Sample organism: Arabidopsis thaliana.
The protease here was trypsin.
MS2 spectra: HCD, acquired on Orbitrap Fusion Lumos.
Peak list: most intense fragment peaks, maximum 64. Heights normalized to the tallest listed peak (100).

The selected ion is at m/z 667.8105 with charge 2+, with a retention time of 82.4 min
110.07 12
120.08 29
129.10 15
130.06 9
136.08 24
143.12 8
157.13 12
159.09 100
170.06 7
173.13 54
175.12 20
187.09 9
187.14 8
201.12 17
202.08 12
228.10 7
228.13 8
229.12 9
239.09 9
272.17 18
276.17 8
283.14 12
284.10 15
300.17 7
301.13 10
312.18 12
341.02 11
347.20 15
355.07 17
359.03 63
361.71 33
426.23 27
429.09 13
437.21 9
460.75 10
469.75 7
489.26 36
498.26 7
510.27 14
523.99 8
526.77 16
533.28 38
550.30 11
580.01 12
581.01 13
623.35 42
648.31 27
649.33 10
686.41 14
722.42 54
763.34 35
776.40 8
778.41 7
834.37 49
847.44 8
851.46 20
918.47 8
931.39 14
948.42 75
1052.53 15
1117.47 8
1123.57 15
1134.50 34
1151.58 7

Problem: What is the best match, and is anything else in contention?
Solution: SLWNADDWATR
How sure: 95%
Runners-up: SIWNADDWATR, 5%
The I/L forms fit the peaks equally well.

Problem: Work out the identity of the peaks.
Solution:
175.12  y1+
276.17  y2+
347.20  y3+
533.28  y4+
648.31  y5+
763.34  y6+
834.37  y7+
948.42  y8+
1134.50  y9+
201.12  b2+
931.39  y8-NH3+
1117.47  y9-NH3+
173.13  a2+
159.09  imm. W

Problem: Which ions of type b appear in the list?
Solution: b2.

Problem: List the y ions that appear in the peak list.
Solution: y1, y2, y3, y4, y5, y6, y7, y8 and y9.

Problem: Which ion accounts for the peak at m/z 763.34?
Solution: Identity of m/z 763.34: y6+ - the last 6 residues (DDWATR), charge 1+.

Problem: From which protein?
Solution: Xyloglucan endotransglucosylase/hydrolase protein 15 (XTH15, Q38911), residues 189 to 199 (shared; other genes: 11).